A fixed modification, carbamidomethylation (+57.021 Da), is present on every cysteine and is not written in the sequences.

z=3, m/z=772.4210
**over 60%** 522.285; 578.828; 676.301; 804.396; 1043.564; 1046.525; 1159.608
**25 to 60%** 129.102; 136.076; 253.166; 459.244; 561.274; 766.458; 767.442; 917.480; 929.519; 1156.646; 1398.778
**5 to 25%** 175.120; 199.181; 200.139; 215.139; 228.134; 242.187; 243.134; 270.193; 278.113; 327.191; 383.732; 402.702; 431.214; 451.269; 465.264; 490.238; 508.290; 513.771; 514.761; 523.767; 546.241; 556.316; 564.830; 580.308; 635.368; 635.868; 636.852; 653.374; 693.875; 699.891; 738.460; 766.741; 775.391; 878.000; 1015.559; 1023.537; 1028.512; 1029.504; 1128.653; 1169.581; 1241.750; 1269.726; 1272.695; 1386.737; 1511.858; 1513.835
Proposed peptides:
- LRPASQLYNIIEIKDANSNR, probability 0.99
Elemental formula: C100H167N31O32
Calculated mass: 2314.2393 Da
Mass error: +0.8 ppm
Intensity explained: 89%
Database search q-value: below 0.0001
Peak labels:
175.12	y1
490.24	y4
561.27	y5
676.30	y6
804.40	y7
402.70	y7 2+
917.48	y8
459.24	y8 2+
1046.53	y9
523.77	y9 2+
1159.61	y10
580.31	y10 2+
1272.70	y11
636.85	y11 2+
1386.74	y12
693.88	y12 2+
1023.54	y18 2+
270.19	b2
653.37	b6
327.19	b6 2+
766.46	b7
383.73	b7 2+
929.52	b8
465.26	b8 2+
1043.56	b9
522.29	b9 2+
1156.65	b10
578.83	b10 2+
1269.73	b11
635.37	b11 2+
1398.78	b12
699.89	b12 2+
1511.86	b13
878.00	b15 2+
1028.51	y9-H2O
1029.50	y9-NH3
514.76	y9-H2O 2+
253.17	b2-NH3
508.29	b5-NH3
513.77	b9-NH3 2+
738.46	a7
1128.65	a10
766.74	prec-NH3 3+
200.14	int NI-CO
215.14	int IE-CO
228.13	int NI
242.19	int IK
243.13	int IE
278.11	int YN
136.08	Y immonium
635.87	b11 2+ isotope

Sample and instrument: Organism of origin: Dicentrarchus labrax. Experimental condition: material: blood serum. Peptides were generated by digestion with trypsin. Mass spectrometer: Orbitrap Exploris 480.